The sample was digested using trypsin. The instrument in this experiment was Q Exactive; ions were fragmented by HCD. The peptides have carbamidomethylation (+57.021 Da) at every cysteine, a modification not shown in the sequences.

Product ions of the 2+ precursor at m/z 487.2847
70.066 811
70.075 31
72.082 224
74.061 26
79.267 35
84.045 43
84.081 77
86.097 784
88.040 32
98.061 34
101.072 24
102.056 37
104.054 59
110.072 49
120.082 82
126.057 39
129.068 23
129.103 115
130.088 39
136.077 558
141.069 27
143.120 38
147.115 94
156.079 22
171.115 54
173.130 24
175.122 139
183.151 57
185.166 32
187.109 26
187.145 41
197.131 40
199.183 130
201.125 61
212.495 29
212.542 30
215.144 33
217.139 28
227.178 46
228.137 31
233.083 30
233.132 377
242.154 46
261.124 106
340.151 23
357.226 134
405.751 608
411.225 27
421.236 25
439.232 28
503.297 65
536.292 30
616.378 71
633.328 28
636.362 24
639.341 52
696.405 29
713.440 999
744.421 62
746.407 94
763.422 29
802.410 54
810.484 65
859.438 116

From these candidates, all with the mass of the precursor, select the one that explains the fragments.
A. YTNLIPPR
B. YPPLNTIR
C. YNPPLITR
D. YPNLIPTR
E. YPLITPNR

Answer: B

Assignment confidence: almost certain, 98%
Ions assigned: 175.122 y1 | 503.297 y4 | 616.378 y5 | 713.440 y6 | 357.226 y6(2+) | 810.484 y7 | 405.751 y7(2+) | 261.124 b2 | 696.405 y6-NH3 | 233.132 a2 | 228.137 int LN | 70.066 imm(P) | 74.061 imm(T) | 86.097 imm(L/I) | 136.077 imm(Y)